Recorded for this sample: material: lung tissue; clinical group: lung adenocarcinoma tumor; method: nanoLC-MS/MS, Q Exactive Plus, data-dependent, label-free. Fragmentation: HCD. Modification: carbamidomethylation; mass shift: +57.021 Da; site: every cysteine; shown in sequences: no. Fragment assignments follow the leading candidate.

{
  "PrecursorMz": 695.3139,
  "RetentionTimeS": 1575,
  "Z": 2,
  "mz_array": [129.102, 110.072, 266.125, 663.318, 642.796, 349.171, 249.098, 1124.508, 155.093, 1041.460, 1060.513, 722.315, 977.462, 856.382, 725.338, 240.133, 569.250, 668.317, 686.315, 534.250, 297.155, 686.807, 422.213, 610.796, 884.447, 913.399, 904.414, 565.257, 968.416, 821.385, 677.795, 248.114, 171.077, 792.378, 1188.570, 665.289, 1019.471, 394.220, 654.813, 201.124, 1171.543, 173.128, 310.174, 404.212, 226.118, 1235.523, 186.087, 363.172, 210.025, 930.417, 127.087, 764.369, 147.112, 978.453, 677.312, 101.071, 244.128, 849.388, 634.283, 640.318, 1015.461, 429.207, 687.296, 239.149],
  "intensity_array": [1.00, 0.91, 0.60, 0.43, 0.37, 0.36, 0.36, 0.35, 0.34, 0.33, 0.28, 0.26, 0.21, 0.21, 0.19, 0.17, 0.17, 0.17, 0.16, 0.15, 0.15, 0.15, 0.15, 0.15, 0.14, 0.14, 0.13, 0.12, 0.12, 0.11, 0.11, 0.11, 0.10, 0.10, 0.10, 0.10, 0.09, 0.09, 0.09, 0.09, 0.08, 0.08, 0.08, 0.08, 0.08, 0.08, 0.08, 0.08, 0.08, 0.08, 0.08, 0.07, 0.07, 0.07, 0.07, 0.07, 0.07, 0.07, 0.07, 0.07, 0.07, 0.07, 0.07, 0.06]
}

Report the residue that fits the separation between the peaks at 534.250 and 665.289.
The spacing of 131.039 matches methionine (M), whose residue mass is 131.040.

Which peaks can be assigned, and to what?
y3+ +KDS (349.171); y5+ +GQ (534.250); y6+ +M (665.289); y7+ +G (722.315); y8+ +V (821.385); y9+ +M[Oxidation] (968.416); y11+ +GV (1124.508); b2+ +HQ (266.125); b4+ +GV (422.213); b5+ +M[Oxidation] (569.250); b6+ +V (668.317); b7+ +G (725.338); b7++ (363.172); b8+ +M (856.382); b9+ +G (913.399); b10+ +Q (1041.460); b12++ +KD (642.796); y9-CH4SO+ (904.414); y11-CH4SO+ (1060.513); y12-CH4SO+ (1188.570); y12-NH3+ (1235.523); b2-H2O+ (248.114); b2-NH3+ (249.098); b8-CH4SO+ (792.378); b10-CH4SO+ (977.462); b12-NH3++ (634.283); a4+ (394.220); prec-CH4SO++ (663.318); prec-H2O++ (686.315); prec-NH3++ (686.807); int. QG (186.087); int. KD (244.128); int. GQKD (429.207); imm(Q) (101.071); imm(H) (110.072)

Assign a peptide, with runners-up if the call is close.
HQGVM[Oxidation]VGMGQKDS, probability 99%

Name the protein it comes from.
Actin, cytoplasmic 2 (ACTG1, P63261), residues 40 to 52 (shared; other genes: 5).

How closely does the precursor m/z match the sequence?
The computed m/z is 695.3161; the error is therefore -3.2 ppm.

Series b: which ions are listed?
b2, b4, b5, b6, b7, b8, b9, b10 and b12.